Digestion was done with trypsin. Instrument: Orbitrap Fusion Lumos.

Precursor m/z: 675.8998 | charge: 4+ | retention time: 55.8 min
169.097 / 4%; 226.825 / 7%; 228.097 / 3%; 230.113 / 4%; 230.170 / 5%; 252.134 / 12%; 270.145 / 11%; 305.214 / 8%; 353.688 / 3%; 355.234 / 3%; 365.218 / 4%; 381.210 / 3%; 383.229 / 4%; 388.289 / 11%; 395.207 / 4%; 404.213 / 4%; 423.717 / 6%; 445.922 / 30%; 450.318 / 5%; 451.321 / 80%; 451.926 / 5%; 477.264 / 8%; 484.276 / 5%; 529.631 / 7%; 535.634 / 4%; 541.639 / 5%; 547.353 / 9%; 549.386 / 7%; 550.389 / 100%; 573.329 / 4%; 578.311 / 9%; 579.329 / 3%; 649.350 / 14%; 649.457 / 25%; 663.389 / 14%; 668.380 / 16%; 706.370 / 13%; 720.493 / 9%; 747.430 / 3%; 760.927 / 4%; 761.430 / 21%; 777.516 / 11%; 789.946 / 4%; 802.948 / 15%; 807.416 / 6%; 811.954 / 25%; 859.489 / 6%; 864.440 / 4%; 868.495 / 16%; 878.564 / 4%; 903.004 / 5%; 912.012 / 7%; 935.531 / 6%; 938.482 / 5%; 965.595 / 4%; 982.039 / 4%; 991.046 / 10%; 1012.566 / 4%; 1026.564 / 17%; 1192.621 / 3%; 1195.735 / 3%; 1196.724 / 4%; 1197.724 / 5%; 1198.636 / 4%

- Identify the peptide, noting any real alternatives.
  [+304.2071]-GDTAGTGGK[+304.2071]PATLSTGAVVK[+304.2071]
ID confidence: 99%
Other candidates: none

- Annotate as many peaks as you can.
  - 169.097: internal-PA
- 230.113: internal-TAG
- 252.134: internal-PAT-H2O
- 270.145: internal-PAT
- 305.214: whole tag
- 383.229: internal-PATL
- 451.321: y1
- 477.264: b2
- 547.353: internal-GGK[+304.2071]
- 550.389: y2
- 578.311: b3
- 649.350: b4
- 649.457: y3
- 668.380: b9-H2O 2+
- 706.370: b5
- 720.493: y4
- 761.430: b11 2+
- 777.516: y5
- 802.948: b12-H2O 2+
- 807.416: b6
- 811.954: b12 2+
- 859.489: b13-H2O 2+
- 864.440: b7
- 868.495: b13 2+
- 878.564: y6
- 903.004: b14-H2O 2+
- 912.012: b14 2+
- 965.595: y7
- 982.039: b16-H2O 2+
- 991.046: b16 2+
- 1026.564: b17 2+

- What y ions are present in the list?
  y1, y2, y3, y4, y5, y6 and y7.

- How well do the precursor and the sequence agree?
  A theoretical m/z of 675.8983 puts the error at +2.3 ppm.

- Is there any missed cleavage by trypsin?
  None.

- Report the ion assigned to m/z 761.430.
  The m/z 761.430 peak is b11 2+, meaning the first 11 residues (GDTAGTGGKPA), charge 2+.